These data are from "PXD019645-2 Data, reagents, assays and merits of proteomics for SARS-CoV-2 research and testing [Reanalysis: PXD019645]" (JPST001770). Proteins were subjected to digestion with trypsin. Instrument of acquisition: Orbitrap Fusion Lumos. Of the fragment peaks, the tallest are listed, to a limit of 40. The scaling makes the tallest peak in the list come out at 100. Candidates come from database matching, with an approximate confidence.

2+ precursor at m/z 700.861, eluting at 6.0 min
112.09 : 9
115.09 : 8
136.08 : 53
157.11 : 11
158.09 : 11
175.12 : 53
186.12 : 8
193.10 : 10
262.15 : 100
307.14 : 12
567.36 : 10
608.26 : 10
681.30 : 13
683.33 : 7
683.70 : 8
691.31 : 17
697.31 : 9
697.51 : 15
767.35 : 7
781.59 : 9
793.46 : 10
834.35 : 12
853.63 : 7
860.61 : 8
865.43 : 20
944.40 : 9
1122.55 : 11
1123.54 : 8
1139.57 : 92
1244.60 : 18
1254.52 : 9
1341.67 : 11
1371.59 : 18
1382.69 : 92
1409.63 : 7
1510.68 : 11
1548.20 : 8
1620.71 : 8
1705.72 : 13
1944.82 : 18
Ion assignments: immonium R-NH3 at 112.09, y1-H2O at 157.11, y1-NH3 at 158.09, y1 at 175.12, y2 at 262.15, b5 at 567.36, y6 at 608.26, b7 at 793.46, y8 at 834.35, b11-NH3 at 1122.55, b11 at 1139.57, y12 at 1244.60
Sequence: RPSILPEGSSDSR, very likely
Modifications: none
Elemental formula: C57H97N19O22
Calculated monoisotopic mass: 1399.7056 Da
Matched intensity: 45%
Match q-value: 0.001
Order not fixed by the main ion series: P2-L5, P6-E7, G8-D11